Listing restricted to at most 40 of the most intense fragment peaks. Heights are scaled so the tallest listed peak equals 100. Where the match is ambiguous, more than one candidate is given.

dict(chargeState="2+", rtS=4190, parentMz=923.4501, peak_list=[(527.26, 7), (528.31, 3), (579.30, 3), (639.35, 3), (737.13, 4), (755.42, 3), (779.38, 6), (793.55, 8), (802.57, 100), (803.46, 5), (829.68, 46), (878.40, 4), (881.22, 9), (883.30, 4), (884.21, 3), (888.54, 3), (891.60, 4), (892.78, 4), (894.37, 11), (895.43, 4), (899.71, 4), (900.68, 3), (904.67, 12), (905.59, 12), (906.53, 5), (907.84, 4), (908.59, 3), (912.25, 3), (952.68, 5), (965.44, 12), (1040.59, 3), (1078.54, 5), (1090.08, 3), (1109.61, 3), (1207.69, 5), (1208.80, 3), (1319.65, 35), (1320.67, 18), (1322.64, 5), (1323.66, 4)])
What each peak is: y_15++ at 802.57, y_9+ at 965.44, y_8+ at 894.37, y_15-H2O++ at 793.55, y_7+ at 779.38, y_11+ at 1207.69, y_10+ at 1078.54, y_12+ at 1322.64, y_8+ iso1 at 895.43, y_12+ iso1 at 1323.66, y_5+ at 579.30, b_6+ at 639.35, y_11+ iso1 at 1208.80
Assignment: LEPALDELADTVSDETK, firm, 99%
Modified residues: none; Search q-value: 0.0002; From protein: Aminotransferase (JK351_10345, A0A8T5C094); Position in protein: 151-167; Organism: Haloferax volcanii; Measured neutral mass: 1844.886 Da; Stretches of unproven order: L1-E2, P3-L5, T11-V12, S13-K17

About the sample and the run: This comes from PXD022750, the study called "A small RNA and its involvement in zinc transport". Species sampled: Haloferax volcanii. Protease for the digest: trypsin. Spectra were acquired by CID fragmentation; the instrument was LTQ Orbitrap Velos. MS2 resolution: low (0.5 m/z tolerance).